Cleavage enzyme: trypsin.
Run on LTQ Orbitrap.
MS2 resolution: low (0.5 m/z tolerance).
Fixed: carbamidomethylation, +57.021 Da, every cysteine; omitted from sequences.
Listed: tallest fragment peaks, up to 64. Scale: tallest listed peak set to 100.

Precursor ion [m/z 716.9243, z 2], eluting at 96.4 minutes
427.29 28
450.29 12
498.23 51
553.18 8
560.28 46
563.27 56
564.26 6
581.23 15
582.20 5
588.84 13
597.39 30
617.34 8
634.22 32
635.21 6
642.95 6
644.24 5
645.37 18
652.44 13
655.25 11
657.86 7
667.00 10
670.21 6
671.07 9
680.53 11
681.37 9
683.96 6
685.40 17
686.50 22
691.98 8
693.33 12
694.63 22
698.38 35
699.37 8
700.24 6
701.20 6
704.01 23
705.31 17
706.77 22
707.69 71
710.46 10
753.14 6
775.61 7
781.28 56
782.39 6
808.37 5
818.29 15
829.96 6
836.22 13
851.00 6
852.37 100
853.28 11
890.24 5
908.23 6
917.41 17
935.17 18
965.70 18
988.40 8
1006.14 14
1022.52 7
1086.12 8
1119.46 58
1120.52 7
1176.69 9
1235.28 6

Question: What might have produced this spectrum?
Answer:
1. AGAGGPGLAALVAFVR[+6.0201] | near certain

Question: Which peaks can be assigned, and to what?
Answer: 852.37 is y8, 707.69 is parent-H2O 2+, 1119.46 is y11, 563.27 is b8-H2O, 781.28 is y7, 498.23 is y4, 560.28 is y11 2+, 634.22 is b9-H2O, 597.39 is y5, 427.29 is y3, 965.70 is y9, 917.41 is b12-H2O, 705.31 is b10-H2O, 581.23 is b8, 818.29 is b11-H2O, 588.84 is y12 2+, 836.22 is b11, 450.29 is b7-H2O, 693.33 is y6-NH3, 853.28 is y8 iso1, 710.46 is y6, 1176.69 is y12, 617.34 is y13 2+, 988.40 is b13-H2O, 1120.52 is y11 iso1, 1022.52 is y10, 564.26 is b8-H2O iso1, 635.21 is b9-H2O iso1, 782.39 is y7 iso1, 582.20 is b8 iso1, 808.37 is a11

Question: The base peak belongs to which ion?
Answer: The peak at m/z 852.37 comes from y8, that is, the last 8 residues (AALVAFVR), charge 1+.

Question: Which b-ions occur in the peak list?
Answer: b8 and b11.

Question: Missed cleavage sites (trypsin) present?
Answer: Zero missed sites.